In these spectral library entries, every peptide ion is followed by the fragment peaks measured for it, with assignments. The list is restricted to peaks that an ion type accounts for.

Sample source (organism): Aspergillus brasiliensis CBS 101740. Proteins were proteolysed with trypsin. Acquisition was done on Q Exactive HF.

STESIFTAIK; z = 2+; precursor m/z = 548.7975
[84.045 23] <Imm-E-H2O>; [84.081 24] <Imm-K-NH3>; [86.097 100] <Imm-L/I>; [102.055 34] <Imm-E>; [120.081 52] <Imm-F>; [129.102 40] <y1-H2O>; [130.086 18] <y1-NH3>; [147.112 28] <y1>; [161.092 30] <a2>; [171.076 43] <b2-H2O>;
[189.086 41] <b2>; [201.123 12] <internal-SI>; [231.097 15] <internal-TE>; [260.195 13] <y2>; [300.120 12] <b3-H2O>; [331.234 11] <y3>; [432.280 15] <y4>; [579.348 31] <y5>; [779.463 16] <y7>; [908.502 22] <y8>
How sure: confident, 99%

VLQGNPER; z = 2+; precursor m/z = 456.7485
[70.066 15] <Imm-P>; [72.081 67] <Imm-V>; [84.045 15] <Imm-E-H2O>; [86.097 100] <Imm-L/I>; [101.071 31] <Imm-Q>; [175.119 43] <y1>; [185.165 97] <a2>; [213.158 26] <b2>; [242.149 12] <internal-LQ>; [341.666 16] <y6-H2O^2+>;
[401.213 37] <y3>; [572.279 72] <y5>; [683.307 12] <y6-NH3>; [700.333 76] <y6>
How sure: confident, 98%

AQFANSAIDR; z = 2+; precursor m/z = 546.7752
[86.097 20] <Imm-L/I>; [87.056 5] <Imm-N>; [101.071 5] <Imm-Q>; [120.081 50] <Imm-F>; [172.108 9] <a2>; [175.119 50] <y1>; [183.076 55] <b2-NH3>; [191.118 10] <internal-FA-CO>; [200.103 100] <b2>; [201.124 5] <internal-ID-CO>;
[219.112 7] <internal-FA>; [229.118 11] <internal-ID>; [273.117 4] <y2-NH3>; [290.144 6] <y2>; [330.143 8] <b3-NH3>; [347.172 14] <b3>; [403.229 9] <y3>; [474.271 14] <y4>; [502.251 10] <y9-H2O^2+>; [561.301 19] <y5>;
[658.311 9] <y6-NH3>; [675.344 42] <y6>; [729.356 7] <y7-NH3>; [746.380 60] <y7>; [876.426 8] <y8-NH3>; [893.445 92] <y8>; [1004.467 7] <y9-NH3>
How sure: confident, 99%